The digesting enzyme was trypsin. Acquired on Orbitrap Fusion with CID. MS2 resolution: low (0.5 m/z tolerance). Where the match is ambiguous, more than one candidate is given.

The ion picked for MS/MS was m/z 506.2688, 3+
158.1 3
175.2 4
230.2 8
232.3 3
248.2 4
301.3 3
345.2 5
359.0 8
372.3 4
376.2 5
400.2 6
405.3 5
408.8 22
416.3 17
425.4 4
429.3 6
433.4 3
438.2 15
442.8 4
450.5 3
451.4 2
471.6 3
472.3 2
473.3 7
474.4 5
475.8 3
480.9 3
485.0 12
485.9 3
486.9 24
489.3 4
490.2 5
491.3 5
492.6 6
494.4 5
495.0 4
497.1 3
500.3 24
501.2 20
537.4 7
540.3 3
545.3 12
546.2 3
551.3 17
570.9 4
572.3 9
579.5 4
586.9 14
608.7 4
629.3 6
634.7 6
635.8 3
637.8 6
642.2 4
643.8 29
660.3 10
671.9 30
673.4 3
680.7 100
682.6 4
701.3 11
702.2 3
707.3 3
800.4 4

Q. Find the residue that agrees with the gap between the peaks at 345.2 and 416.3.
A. Gap of 71.1 observed, consistent with residue mass 71.0 for alanine (A).

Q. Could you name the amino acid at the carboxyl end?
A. That is arginine (R).

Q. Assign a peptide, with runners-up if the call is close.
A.
- (+229.16)-AAEAERDEALGR, probability 99%

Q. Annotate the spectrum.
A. 671.9: b11²⁺ | 643.8: b10²⁺ | 486.9: b7²⁺ | 408.8: y7²⁺ | 416.3: y4 | 551.3: b8²⁺ | 586.9: b9²⁺ | 545.3: y5 | 701.3: b5 | 660.3: y6 | 572.3: b4 | 345.2: y3 | 175.2: y1 | 702.2: b5 iso1 | 301.3: b1 | 546.2: y5 iso1

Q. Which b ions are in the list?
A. b1, b4, b5, b7, b8, b9, b10 and b11.